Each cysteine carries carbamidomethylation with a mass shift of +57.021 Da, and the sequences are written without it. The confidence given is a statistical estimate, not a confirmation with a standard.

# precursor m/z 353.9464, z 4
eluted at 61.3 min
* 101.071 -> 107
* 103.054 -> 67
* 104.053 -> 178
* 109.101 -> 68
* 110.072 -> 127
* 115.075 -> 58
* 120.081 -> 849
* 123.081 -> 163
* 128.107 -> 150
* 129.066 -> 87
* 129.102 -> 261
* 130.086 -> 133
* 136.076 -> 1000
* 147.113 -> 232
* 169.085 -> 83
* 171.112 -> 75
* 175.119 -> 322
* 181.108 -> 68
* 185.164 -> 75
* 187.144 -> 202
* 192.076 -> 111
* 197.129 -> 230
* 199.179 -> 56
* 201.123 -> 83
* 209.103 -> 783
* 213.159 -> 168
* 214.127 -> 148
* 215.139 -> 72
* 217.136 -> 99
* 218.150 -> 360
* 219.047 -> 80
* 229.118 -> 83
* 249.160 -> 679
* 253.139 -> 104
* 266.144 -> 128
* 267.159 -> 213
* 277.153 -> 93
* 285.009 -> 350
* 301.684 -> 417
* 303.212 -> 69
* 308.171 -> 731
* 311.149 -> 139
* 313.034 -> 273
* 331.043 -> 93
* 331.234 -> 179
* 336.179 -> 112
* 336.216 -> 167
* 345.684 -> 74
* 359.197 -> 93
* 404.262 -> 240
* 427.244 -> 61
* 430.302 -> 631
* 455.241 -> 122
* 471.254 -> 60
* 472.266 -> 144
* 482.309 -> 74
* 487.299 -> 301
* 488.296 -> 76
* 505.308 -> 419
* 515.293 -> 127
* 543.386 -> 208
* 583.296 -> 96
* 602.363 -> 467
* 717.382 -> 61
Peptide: AHVFQIDPTTKR
Certainty: confident, 99%
Modifications: none
Molecular formula: C63H101N19O18
Calculated monoisotopic mass: 1411.7572 Da
Mass error: -0.5 ppm
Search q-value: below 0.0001
Observed mass: 1411.756 Da
Order not fixed by the main ion series: A1-H2
Fragment matches: {"imm Q": 101.071, "imm H": 110.072, "imm F": 120.081, "y1": 175.119, "a2": 181.108, "b2": 209.103, "y9(4+)": 277.153, "y5(2+)": 301.684, "y2": 303.212, "b3": 308.171, "y6(2+)": 359.197, "y3": 404.262, "a4": 427.244, "b4": 455.241, "y8-NH3(2+)": 471.254, "y4-H2O": 487.299, "y4": 505.308, "b5": 583.296, "y5": 602.363, "y6": 717.382}

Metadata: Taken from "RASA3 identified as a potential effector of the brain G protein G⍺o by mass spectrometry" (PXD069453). The sample material stems from Mus musculus. Recorded for this sample: material: whole brain lysate immunoprecipitate; treatment: control IgG IP; extract: gel plug in-gel tryptic digest. The peptides come from proteins digested with trypsin. Instrument | Q Exactive Plus.